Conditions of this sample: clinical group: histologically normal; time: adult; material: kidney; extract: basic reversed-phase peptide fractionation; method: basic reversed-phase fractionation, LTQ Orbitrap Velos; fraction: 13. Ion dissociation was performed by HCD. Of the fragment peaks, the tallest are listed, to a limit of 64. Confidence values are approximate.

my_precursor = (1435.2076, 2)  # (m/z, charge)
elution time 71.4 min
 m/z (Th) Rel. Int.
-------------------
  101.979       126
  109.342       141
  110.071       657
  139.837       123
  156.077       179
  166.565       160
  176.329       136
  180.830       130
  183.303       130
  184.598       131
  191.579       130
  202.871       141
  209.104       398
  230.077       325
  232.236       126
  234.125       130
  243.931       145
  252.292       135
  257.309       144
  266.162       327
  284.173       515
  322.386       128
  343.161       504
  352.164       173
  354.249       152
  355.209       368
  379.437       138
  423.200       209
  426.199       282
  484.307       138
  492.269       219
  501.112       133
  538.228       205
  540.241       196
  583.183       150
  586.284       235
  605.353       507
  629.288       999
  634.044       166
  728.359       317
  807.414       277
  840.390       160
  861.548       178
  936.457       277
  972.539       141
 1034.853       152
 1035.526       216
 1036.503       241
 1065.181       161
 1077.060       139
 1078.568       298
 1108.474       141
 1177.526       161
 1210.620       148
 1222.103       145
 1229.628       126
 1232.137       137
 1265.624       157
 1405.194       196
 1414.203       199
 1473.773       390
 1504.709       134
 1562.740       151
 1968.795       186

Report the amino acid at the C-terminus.
Lysine [K].

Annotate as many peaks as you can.
y2 284.173, y3 355.209, y4 492.269, y5 605.353, y7 807.414, y10 1078.568, y14 1473.773, b2 230.077, b3 343.161, b6 629.288, b7 728.359, b9 936.457, b10 1035.526, y2-H2O 266.162, b4-H2O 426.199, b5-H2O 540.241, int. AH 209.104, int. HVD 352.164, int. AHVD 423.200, immonium H 110.071

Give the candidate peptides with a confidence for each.
(carb)-DALTNAVAHVDDMPNALSALSDLHAHK
Estimated confidence: 99%

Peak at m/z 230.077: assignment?
m/z 230.077 corresponds to b2, i.e. the first 2 residues (DA), charge 1+.

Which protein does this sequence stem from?
Hemoglobin subunit alpha (HBA1, P69905), residues 65 to 91.

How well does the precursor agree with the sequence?
Compared with the calculated m/z (1435.1985), the error amounts to +6.3 ppm.

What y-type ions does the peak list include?
y2, y3, y4, y5, y7, y10 and y14.